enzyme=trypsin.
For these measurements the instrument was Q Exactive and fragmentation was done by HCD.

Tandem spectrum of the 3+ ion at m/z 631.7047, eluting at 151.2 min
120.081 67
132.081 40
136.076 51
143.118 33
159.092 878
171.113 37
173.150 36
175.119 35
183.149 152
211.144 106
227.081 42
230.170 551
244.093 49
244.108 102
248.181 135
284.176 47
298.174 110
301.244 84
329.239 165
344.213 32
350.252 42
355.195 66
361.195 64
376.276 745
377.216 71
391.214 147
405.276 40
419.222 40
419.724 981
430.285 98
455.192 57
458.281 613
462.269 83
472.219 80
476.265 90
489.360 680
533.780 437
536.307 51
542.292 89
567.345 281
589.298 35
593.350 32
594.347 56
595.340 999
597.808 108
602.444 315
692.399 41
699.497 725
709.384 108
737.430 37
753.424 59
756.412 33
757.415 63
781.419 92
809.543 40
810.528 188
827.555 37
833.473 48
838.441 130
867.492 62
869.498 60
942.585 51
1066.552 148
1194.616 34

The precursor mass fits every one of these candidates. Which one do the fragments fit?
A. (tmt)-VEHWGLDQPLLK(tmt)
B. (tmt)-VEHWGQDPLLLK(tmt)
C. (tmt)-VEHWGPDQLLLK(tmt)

Candidate A. Number of matched b and y ions: 20 for A, 11 for B and 11 for C.

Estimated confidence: 0.99
Ions assigned:
* 143.118 = internal GL-28
* 159.092 = W immonium
* 171.113 = internal GL
* 183.149 = internal PL-28
* 211.144 = internal PL
* 230.170 = tag ion
* 244.093 = internal DQ
* 244.108 = internal WG
* 298.174 = b3^2
* 301.244 = a1
* 329.239 = b1
* 350.252 = y4^2
* 376.276 = y1
* 391.214 = b4^2
* 419.724 = b5^2
* 430.285 = a2
* 458.281 = b2
* 472.219 = internal WGLD
* 476.265 = b6^2
* 489.360 = y2
* 533.780 = b7^2
* 567.345 = a3
* 589.298 = b8-17^2
* 595.340 = b3
* 597.808 = b8^2
* 602.444 = y3
* 699.497 = y4
* 753.424 = a4
* 781.419 = b4
* 810.528 = y5-17
* 827.555 = y5
* 838.441 = b5
* 942.585 = y6
* 1066.552 = b7
* 1194.616 = b8